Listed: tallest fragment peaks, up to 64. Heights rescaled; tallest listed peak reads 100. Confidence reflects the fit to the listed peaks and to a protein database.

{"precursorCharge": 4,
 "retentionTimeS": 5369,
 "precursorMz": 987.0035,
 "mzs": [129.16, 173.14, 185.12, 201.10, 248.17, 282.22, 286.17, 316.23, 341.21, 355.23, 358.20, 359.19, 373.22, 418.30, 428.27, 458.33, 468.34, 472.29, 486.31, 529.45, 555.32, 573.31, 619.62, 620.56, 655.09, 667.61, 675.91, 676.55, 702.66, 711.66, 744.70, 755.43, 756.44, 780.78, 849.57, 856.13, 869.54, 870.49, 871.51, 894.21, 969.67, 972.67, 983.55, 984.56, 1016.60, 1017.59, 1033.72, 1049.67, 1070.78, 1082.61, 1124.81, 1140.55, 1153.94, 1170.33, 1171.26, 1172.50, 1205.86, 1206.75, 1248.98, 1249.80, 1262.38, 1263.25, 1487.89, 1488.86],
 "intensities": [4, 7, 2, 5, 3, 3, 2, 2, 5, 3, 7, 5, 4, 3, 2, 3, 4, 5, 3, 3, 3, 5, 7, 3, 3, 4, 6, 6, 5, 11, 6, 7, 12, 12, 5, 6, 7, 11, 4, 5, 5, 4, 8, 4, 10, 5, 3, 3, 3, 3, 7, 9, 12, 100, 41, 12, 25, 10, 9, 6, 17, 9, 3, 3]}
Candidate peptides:
  SIDGLSPDKPLNLALAPCNSTGREPDLSVLDSSYGITK as its M+1 isotope (30%)
  SIDGLSPDKPLNLALAPCN(+0.98)STGREPDLSVLDSSYGITK (5%)
Ions assigned (top candidate):
mz,ion
129.16,y1-H2O
173.14,a2
201.10,b2
248.17,y2
316.23,b3
355.23,b4-H2O
373.22,b4
418.30,y4
458.33,a5
468.34,b5-H2O
486.31,b5
555.32,b6-H2O
573.31,b6
711.66,b14(2+)
755.43,y7
780.78,y22(3+)
870.49,y8
871.51,y8 isotope
969.67,y18(2+)
983.55,y9
984.56,y9 isotope
1082.61,y10
1153.94,y33(3+)
1170.33,y22(2+)
1205.86,y23(2+)
1248.98,y36(3+)
1262.38,y24(2+)

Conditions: Derived from Mus musculus. Protease: trypsin. Measured on Orbitrap Fusion (HCD). Fragment masses are of low resolution, good to about 0.5 m/z.